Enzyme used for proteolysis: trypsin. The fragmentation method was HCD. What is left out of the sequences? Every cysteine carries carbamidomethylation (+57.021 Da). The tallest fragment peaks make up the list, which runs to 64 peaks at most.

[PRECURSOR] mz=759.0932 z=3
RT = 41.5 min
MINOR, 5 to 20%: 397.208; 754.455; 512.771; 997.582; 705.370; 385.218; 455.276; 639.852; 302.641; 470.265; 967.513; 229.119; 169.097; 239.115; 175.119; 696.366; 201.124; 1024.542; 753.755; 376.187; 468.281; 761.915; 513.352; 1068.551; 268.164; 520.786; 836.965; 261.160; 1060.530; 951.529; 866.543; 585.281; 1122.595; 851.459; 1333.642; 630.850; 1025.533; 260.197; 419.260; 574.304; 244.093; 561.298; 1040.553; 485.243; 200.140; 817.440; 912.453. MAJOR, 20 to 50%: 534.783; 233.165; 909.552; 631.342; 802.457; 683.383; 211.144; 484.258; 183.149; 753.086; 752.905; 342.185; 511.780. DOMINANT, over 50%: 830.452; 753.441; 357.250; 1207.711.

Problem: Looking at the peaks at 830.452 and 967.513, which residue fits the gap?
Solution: Subtraction gives 137.061, which matches the residue mass of histidine (H) (137.059).

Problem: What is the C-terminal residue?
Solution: K = lysine.

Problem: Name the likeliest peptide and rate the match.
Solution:
1. RLDVAGAFHTPLMLPAVEPLK 99%

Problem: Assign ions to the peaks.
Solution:
169.097: internal PA
183.149: internal PL-CO
201.124: internal LD-CO
211.144: internal PL
229.119: internal LD
239.115: internal HT
260.197: y2
268.164: internal PAV
342.185: internal PLM
357.250: y3
385.218: b3
397.208: internal PAVE
468.281: y4-H2O
484.258: b9(2+)
534.783: b10(2+)
574.304: b11-H2O(2+)
630.850: b12-H2O(2+)
631.342: b12-NH3(2+)
639.852: b12(2+)
683.383: b7
696.366: b13-H2O(2+)
705.370: b13(2+)
752.905: b14-H2O(2+)
753.086: prec-H2O(3+)
761.915: b14(2+)
802.457: a8
830.452: b8
866.543: y8
967.513: b9
997.582: y9
1068.551: b10
1207.711: y11

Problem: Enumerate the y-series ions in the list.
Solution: y2, y3, y8, y9 and y11.